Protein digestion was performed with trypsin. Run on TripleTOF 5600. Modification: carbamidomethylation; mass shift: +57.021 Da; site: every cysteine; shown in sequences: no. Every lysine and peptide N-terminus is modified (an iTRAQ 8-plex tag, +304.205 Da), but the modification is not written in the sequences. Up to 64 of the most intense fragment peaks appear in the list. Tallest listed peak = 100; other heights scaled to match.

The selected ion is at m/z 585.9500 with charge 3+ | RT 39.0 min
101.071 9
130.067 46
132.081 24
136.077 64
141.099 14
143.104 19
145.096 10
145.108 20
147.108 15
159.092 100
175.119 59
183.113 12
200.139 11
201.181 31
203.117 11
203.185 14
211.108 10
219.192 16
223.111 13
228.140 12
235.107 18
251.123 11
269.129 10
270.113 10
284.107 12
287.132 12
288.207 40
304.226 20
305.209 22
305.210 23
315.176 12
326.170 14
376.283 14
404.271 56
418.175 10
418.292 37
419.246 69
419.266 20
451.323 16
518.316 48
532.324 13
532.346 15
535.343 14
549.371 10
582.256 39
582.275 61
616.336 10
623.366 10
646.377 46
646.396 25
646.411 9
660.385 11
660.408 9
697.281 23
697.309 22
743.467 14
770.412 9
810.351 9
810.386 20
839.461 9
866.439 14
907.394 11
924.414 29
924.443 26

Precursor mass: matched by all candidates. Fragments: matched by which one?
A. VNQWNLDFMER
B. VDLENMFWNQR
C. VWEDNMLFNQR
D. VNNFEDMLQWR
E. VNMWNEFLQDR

Option: A; peptide: VNQWNLDFMER. Ion matches (b and y): 7 for A, 1 for B, 1 for C, 2 for D and 2 for E.

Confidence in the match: secure, 99%
Ions assigned: 175.12 [y1], 582.28 [y4], 697.31 [y5], 810.39 [y6], 924.41 [y7], 518.32 [b2], 646.38 [b3], 287.13 [y2-NH3], 418.18 [y3-NH3], 907.39 [y7-NH3], 376.28 [a1], 101.07 [Imm-Q], 159.09 [Imm-W], 305.21 [cleaved tag]